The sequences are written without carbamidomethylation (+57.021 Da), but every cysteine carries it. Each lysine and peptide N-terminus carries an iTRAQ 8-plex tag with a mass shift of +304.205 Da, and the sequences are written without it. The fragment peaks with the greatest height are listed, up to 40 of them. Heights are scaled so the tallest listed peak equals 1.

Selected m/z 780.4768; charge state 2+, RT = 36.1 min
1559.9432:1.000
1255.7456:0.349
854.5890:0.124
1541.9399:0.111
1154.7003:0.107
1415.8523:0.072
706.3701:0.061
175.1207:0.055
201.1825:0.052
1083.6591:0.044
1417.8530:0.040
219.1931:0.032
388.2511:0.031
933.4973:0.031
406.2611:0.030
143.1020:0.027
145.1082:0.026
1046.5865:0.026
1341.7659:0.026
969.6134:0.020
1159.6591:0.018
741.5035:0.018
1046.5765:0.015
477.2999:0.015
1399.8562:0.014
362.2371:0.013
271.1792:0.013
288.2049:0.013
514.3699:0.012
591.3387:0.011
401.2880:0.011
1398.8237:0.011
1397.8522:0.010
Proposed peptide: TANDLNLLILR
Match probability: 99%
PTMs: only the fixed ones
Chemical formula: C62[13C]7H122N19[15N]O20
Calculated mass: 1558.9349 Da
Mass error: +2.6 ppm
Order taken from the database: none
Peak annotations:
175.1207	y1
271.1792	y2-NH3
288.2049	y2
401.2880	y3
406.2611	b1
477.2999	b2
514.3699	y4
591.3387	b3
706.3701	b4
741.5035	y6
854.5890	y7
933.4973	b6
969.6134	y8
1046.5765	b7
1083.6591	y9
1154.7003	y10
1159.6591	b8
1559.9432	parent

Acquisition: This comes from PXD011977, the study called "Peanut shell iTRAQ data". Origin (species): Arachis hypogaea. Experimental condition: run type: fraction series; material: shell; extract: high-pH reversed-phase peptide fraction; itraq channels: mixed treatment conditions. Enzymatic digestion was performed using trypsin. Spectra were acquired on TripleTOF 5600.